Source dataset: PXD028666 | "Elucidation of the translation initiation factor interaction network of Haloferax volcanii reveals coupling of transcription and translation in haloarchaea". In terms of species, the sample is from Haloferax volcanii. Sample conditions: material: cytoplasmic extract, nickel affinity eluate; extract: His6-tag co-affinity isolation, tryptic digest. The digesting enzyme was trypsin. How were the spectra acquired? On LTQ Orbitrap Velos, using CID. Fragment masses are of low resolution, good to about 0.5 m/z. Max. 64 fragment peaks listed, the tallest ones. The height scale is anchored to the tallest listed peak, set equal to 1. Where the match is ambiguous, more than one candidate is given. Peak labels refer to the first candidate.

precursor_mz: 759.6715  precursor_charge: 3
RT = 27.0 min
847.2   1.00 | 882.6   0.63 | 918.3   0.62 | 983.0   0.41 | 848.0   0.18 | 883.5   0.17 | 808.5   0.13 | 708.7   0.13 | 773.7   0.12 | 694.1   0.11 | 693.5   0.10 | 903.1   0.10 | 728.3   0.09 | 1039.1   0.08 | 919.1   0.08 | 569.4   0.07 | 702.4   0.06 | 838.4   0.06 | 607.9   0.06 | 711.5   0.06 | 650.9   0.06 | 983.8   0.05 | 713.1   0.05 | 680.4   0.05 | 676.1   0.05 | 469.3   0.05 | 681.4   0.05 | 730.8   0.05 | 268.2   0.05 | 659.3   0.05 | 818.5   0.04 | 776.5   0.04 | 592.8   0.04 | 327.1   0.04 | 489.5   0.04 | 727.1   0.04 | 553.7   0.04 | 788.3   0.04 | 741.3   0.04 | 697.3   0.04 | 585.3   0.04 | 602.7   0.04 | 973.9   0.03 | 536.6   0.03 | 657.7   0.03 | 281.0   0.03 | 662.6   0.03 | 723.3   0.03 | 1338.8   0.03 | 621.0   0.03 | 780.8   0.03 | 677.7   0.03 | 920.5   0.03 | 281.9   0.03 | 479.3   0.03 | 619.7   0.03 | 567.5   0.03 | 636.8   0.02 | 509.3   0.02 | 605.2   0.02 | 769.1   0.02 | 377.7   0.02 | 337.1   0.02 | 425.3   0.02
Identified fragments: 818.5: y14++; 847.2: y15++ +G; 882.6: y16++ +A; 918.3: y17++ +A; 1039.1: y19++ +IE; 693.5: y19+++; 585.3: b6; 650.9: b13++; 425.3: b4-H2O
Putative peptide: EAIEAAGGTAEYHRERSGDEE, highly likely, 90%
Mods: none; Monoisotopic mass: 2275.9941 Da; Matched intensity: 44%; Bonds covered: 6 of 20; Protein match: Translation initiation factor 2 subunit alpha (eif2a, A0A558G7Y3); Location: 246-266; Protein's organism: Haloferax volcanii; Precursor neutral mass: 2275.993 Da; Order not fixed by the main ion series: E1-A2, I3-E4, G8-H13, R14-E21